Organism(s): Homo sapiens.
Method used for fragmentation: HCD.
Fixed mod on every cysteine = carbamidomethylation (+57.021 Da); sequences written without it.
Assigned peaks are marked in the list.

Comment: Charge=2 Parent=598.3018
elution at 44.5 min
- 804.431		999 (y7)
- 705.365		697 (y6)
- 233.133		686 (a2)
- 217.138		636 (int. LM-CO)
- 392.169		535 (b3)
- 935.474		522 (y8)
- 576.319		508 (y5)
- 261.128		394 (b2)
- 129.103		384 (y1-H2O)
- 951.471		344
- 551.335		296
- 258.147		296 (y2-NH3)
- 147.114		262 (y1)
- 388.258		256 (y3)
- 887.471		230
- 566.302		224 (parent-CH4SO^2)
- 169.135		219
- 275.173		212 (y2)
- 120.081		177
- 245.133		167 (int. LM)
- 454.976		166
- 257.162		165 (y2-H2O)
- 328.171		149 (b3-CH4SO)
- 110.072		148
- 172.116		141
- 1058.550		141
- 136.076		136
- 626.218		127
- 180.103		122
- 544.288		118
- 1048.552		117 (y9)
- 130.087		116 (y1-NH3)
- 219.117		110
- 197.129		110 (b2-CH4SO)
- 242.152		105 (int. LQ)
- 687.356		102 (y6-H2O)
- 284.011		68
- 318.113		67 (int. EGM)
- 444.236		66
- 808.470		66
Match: M[+15.9949]LMVEGMLQK
Est. probability: 98%
Modified residues: oxidation on M1
Calculated monoisotopic mass: 1194.5811 Da
Mass error: +6.7 ppm
Explained intensity: 74%
Backbone bonds with an ion: 8 of 9
Protein: Mitochondrial intermediate peptidase (MIPEP, Q99797)
Location: 677-686
Species: Homo sapiens
Stretches of unproven order: G6-M7